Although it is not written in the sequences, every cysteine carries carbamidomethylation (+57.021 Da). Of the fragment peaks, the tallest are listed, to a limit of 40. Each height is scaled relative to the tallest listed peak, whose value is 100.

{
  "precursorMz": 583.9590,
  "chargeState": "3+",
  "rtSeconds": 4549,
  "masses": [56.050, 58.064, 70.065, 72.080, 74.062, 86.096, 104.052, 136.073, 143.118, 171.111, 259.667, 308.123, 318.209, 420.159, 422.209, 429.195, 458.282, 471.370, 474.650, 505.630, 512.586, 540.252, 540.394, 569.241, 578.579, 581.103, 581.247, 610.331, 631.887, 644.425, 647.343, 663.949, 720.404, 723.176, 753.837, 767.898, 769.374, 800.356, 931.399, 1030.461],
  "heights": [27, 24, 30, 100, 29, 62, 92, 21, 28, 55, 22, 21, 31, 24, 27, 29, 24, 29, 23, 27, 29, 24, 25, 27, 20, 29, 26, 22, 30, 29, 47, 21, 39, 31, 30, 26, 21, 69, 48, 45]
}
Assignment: unassigned

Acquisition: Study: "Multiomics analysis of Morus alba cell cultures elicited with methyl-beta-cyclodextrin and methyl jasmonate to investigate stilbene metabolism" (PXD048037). Species: Morus alba. Enzyme: trypsin. These are CID spectra acquired on 6550 iFunnel Q-TOF LC/MS.